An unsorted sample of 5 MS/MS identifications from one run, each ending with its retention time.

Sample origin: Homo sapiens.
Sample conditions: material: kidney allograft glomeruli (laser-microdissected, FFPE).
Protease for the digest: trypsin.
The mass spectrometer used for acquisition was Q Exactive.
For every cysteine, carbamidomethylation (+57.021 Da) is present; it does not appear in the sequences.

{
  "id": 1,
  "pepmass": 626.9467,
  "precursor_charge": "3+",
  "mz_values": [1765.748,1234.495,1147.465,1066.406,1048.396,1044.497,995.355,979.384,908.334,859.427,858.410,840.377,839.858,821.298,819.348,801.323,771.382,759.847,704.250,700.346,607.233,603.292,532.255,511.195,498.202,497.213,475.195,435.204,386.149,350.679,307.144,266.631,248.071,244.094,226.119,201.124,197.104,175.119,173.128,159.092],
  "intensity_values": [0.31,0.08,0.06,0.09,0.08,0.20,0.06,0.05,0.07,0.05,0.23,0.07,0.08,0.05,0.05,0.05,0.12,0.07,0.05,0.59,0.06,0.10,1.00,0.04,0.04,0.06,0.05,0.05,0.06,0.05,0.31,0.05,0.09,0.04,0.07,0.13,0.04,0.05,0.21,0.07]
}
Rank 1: LSCSYSHWSAPAPQCK (99%)
Explained peaks:
* 159.092 = immonium W
* 173.128 = a2
* 201.124 = b2
* 226.119 = int(PQ)
* 248.071 = int(SC)
* 266.631 = y4^2
* 307.144 = y2
* 350.679 = y6^2
* 386.149 = int(PQC)
* 435.204 = y3
* 475.195 = int(SYSH)
* 532.255 = y4
* 603.292 = y5
* 700.346 = y6
* 759.847 = y13^2
* 771.382 = y7
* 839.858 = y14^2
* 858.410 = y8
* 1044.497 = y9
* 1765.748 = y15
RT: 33.5 min

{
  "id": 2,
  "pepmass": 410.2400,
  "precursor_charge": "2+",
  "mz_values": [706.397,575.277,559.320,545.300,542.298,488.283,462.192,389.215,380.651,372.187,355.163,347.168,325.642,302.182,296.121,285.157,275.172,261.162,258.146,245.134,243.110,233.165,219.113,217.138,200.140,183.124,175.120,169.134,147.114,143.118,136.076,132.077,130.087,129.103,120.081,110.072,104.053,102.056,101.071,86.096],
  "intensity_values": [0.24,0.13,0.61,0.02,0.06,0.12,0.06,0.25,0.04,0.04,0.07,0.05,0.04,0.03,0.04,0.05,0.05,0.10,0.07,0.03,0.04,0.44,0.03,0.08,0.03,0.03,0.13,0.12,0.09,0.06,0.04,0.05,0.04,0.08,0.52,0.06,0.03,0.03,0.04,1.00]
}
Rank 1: LFAVNQK (99%)
Explained peaks:
* 86.096 = immonium L/I
* 101.071 = immonium Q
* 120.081 = immonium F
* 129.103 = y1-H2O
* 130.087 = y1-NH3
* 147.114 = y1
* 219.113 = int(FA)
* 233.165 = a2
* 243.110 = int(NQ)
* 258.146 = y2-NH3
* 261.162 = b2
* 275.172 = y2
* 285.157 = int(AVN)
* 372.187 = y3-NH3
* 389.215 = y3
* 488.283 = y4
* 542.298 = y5-NH3
* 545.300 = b5
* 559.320 = y5
* 706.397 = y6
RT: 30.8 min

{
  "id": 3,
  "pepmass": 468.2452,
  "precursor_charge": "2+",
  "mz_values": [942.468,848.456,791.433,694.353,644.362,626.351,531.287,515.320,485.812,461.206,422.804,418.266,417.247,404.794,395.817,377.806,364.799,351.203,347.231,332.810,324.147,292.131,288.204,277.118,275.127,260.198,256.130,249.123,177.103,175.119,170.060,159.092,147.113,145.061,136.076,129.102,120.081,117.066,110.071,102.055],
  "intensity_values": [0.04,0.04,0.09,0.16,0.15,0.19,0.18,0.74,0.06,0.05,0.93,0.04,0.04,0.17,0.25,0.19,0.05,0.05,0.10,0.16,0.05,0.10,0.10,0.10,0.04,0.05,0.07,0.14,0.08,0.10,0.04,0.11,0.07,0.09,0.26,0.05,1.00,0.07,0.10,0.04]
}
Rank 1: SGFEPASLK (99%)
Explained peaks:
* 102.055 = immonium E
* 117.066 = a2
* 120.081 = immonium F
* 129.102 = y1-H2O
* 145.061 = b2
* 147.113 = y1
* 249.123 = int(FE-CO)
* 256.130 = int(PAS)
* 260.198 = y2
* 277.118 = int(FE)
* 292.131 = b3
* 347.231 = y3
* 418.266 = y4
* 515.320 = y5
* 626.351 = y6-H2O
* 644.362 = y6
* 791.433 = y7
* 848.456 = y8
RT: 36.1 min

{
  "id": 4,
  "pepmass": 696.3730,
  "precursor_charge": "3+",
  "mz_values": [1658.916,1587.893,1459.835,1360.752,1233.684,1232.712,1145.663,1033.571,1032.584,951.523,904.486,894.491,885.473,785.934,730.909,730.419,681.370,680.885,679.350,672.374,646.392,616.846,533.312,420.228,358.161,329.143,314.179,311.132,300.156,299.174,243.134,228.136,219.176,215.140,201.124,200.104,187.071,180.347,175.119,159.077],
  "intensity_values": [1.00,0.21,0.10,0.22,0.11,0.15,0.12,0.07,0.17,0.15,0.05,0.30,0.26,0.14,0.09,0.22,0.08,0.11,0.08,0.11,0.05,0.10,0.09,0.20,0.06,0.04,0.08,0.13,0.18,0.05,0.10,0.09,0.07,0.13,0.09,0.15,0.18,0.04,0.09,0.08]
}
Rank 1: ADLEAQVQSLKEELLCLK (99%)
Explained peaks:
* 159.077 = a2
* 187.071 = b2
* 200.104 = int(AQ)
* 201.124 = int(SL)
* 215.140 = int(LE-CO)
* 228.136 = int(QV)
* 243.134 = int(LE)
* 299.174 = int(AQV)
* 300.156 = b3
* 358.161 = int(DLE)
* 420.228 = y3
* 533.312 = y4
* 616.846 = y10^2
* 646.392 = y5
* 672.374 = y11-NH3^2
* 680.885 = y11^2
* 730.419 = y12^2
* 785.934 = y13-NH3^2
* 885.473 = y15-H2O^2
* 894.491 = y15^2
* 904.486 = y7
* 1032.584 = y8
* 1145.663 = y9
* 1232.712 = y10
* 1360.752 = y11
* 1459.835 = y12
* 1587.893 = y13
* 1658.916 = y14
RT: 81.9 min

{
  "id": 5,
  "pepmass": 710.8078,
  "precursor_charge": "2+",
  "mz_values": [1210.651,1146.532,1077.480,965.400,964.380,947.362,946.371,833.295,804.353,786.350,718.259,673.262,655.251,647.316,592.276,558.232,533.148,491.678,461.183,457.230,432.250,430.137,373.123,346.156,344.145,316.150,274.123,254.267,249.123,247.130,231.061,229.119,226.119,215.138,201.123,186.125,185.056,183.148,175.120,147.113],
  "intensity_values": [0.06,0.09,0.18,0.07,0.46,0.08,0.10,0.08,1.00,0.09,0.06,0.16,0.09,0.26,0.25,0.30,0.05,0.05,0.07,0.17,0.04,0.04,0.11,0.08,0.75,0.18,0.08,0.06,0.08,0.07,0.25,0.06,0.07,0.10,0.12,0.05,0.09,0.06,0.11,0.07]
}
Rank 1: DDILCPDCGKDI (99%)
Explained peaks:
* 186.125 = int(GK)
* 229.119 = y2-H2O
* 231.061 = b2
* 247.130 = y2
* 274.123 = int(LC)
* 316.150 = a3
* 344.145 = b3
* 346.156 = int(CGK)
* 430.137 = int(PDCG)
* 432.250 = y4
* 457.230 = b4
* 461.183 = int(DCGK)
* 533.148 = int(CPDC)
* 558.232 = int(PDCGK)
* 592.276 = y5
* 673.262 = int(PDCGKD)
* 786.350 = y7-H2O
* 804.353 = y7
* 946.371 = y8-H2O
* 947.362 = y8-NH3
* 964.380 = y8
* 1077.480 = y9
RT: 49.8 min